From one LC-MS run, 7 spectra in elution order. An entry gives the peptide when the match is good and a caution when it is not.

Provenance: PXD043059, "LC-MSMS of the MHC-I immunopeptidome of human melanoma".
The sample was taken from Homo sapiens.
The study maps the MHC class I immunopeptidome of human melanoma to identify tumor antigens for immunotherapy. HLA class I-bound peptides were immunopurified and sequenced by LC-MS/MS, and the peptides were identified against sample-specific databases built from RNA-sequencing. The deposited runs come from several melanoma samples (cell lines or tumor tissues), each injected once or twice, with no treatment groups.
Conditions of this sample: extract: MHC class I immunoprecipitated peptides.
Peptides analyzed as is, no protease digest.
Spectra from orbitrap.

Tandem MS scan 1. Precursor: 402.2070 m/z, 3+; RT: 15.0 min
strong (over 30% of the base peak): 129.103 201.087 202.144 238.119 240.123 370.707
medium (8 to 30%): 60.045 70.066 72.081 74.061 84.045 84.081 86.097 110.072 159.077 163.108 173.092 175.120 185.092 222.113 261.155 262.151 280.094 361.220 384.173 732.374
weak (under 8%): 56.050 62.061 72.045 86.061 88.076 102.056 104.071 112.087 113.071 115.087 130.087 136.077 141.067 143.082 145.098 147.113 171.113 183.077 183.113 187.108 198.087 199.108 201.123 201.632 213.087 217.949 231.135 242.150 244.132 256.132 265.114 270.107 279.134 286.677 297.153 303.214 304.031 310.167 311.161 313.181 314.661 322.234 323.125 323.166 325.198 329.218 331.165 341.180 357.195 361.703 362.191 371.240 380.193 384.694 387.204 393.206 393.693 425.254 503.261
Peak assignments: no assignments
First choice: unidentified

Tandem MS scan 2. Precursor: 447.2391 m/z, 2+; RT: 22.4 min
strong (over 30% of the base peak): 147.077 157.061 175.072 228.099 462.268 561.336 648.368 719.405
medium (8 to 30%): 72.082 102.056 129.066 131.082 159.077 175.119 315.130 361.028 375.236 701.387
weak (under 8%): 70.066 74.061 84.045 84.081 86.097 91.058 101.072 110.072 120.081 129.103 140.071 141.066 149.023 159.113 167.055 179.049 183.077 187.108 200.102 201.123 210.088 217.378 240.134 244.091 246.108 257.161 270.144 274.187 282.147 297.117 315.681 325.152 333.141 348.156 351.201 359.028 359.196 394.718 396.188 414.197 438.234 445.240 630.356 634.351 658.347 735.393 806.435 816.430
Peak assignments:
mz,ion
175.119,y1 +R
274.187,y2 +V
375.236,y3 +T
462.268,y4 +S
561.336,y5 +V
648.368,y6 +S
719.405,y7 +A
806.435,y8 +S
175.072,b2 +SS
246.108,b3 +A
333.141,b4 +S
257.161,y2-NH3
445.240,y4-NH3
630.356,y6-H2O
315.681,y6-H2O²⁺
351.201,y7-H2O²⁺
394.718,y8-H2O²⁺
157.061,b2-H2O
228.099,b3-H2O
315.130,b4-H2O
414.197,b5-H2O
147.077,a2
438.234,prec-H2O²⁺
131.082,internal-SA-CO
141.066,internal-SA-H2O
159.077,internal-SA
159.113,internal-SV-CO
187.108,internal-SV
201.123,internal-TV
72.082,immonium V
74.061,immonium T
First choice: SSASVSTVR
Conf.: firm, 99%
Precursor mass error: +2.5 ppm | Species: Homo sapiens

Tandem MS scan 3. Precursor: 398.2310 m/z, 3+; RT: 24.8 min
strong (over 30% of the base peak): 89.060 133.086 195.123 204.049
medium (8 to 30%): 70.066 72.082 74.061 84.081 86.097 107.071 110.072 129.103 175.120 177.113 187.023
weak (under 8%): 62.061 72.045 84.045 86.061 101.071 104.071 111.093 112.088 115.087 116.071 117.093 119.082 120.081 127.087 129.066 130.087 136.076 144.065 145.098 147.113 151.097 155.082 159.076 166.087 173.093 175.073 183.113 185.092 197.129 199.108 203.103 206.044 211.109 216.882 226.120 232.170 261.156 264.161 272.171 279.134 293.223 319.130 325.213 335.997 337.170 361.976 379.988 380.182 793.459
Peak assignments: no assignments
First choice: no confident match

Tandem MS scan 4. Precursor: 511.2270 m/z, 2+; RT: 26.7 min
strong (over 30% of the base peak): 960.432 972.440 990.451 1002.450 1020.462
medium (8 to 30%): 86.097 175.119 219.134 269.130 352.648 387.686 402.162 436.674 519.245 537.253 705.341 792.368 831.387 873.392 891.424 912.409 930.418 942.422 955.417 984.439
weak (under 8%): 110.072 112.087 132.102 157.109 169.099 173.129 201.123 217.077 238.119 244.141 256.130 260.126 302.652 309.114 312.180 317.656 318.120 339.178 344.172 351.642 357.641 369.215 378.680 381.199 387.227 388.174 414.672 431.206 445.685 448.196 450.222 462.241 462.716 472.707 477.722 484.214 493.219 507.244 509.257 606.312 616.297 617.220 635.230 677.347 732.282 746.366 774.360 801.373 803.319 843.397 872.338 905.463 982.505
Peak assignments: no assignments
First choice: no confident match

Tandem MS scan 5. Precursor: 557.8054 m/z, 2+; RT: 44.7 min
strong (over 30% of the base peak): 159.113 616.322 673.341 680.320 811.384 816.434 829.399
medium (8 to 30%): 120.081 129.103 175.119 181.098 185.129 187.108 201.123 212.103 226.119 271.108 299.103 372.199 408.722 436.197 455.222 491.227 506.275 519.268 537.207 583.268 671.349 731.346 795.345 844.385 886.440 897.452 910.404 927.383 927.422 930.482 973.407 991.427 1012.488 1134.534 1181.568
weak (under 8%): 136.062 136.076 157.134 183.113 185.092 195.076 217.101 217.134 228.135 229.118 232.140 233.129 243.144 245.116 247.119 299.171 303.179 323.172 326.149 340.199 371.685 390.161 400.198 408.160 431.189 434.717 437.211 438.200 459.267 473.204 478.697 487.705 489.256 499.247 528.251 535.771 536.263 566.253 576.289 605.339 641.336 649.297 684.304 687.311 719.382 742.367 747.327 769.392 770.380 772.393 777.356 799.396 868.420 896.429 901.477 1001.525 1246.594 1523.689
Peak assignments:
mz,ion
175.119,y1 +R
506.275,y4 +PAY
605.339,y5 +V
303.179,y5²⁺
719.382,y6 +N
816.434,y7 +P
408.722,y7²⁺
930.482,y8 +N
1001.525,y9 +A
185.129,b2 +IA
299.171,b3 +N
799.396,y7-NH3
157.134,a2
136.076,immonium Y
First choice: IANPNVPAYR
Conf.: good, 90%
Precursor mass error: +2.8 ppm | Species: Homo sapiens

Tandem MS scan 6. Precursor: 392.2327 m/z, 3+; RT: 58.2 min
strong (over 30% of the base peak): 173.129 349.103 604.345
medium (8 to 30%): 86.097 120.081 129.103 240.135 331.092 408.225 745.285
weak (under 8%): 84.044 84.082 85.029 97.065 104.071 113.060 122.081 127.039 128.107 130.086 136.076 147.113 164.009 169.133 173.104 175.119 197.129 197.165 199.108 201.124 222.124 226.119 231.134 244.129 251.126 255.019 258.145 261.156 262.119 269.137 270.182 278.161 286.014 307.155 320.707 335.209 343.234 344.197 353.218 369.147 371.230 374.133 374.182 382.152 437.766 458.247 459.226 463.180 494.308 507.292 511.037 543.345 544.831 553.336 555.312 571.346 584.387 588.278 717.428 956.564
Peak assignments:
mz,ion
147.113,y1 +K
261.156,y2 +N
408.225,y3 +F
507.292,y4 +V
604.345,y5 +P
717.428,y6 +L
201.124,b2 +SI
571.346,b5 +EKL
129.103,y1-H2O
130.086,y1-NH3
244.129,y2-NH3
956.564,y8-H2O
553.336,b5-H2O
173.129,a2
344.197,internal-PVF
353.218,internal-IEK-H2O
371.230,internal-IEK
84.044,immonium E-H2O
84.082,immonium K-NH3
86.097,immonium L/I
120.081,immonium F
First choice: SIEKLPVFNK
Conf.: firm, 99%
Precursor mass error: +0.4 ppm | Species: Homo sapiens

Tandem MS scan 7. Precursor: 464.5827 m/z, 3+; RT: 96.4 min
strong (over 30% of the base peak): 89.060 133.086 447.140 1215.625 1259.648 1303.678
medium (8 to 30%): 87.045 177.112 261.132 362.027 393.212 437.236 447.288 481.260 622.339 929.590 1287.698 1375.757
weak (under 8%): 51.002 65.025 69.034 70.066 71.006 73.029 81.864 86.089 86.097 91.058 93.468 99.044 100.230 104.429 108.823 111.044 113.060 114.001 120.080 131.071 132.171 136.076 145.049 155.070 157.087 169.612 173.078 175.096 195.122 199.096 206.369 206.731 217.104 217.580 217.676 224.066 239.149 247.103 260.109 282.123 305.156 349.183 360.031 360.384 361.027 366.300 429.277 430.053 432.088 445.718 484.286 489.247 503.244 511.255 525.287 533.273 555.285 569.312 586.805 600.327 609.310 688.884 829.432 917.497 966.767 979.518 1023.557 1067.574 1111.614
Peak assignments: no assignments
First choice: unidentified